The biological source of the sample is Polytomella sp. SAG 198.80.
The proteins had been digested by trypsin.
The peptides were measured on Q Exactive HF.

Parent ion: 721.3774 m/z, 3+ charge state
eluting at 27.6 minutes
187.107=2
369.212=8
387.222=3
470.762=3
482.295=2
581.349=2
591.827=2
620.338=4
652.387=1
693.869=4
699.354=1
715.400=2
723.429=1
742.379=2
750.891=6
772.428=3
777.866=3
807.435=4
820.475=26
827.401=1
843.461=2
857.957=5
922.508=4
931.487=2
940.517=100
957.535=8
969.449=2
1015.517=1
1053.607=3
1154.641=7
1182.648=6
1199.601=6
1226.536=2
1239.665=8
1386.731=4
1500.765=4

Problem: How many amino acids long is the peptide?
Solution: Residue count: 20.

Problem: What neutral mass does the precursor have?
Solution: 2161.110 Da [(m/z − 1.00728) × 3].

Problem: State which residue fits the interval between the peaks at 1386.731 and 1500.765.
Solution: The gap is 114.034, which matches asparagine (N), residue mass 114.043.

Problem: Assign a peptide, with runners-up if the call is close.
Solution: VSNFTINFGPQHPAAHGVLR, secure

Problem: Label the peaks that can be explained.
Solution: [(581.349, "y5"), (652.387, "y6 +A"), (723.429, "y7 +A"), (820.475, "y8 +P"), (957.535, "y9 +H"), (1182.648, "y11 +PQ"), (591.827, "y11++"), (1239.665, "y12 +G"), (620.338, "y12++"), (1386.731, "y13 +F"), (693.869, "y13++"), (1500.765, "y14 +N"), (750.891, "y14++"), (807.435, "y15++ +I"), (857.957, "y16++ +T"), (931.487, "y17++ +F"), (187.107, "b2 +VS"), (940.517, "y9-NH3"), (470.762, "y9-NH3++"), (742.379, "y14-NH3++")]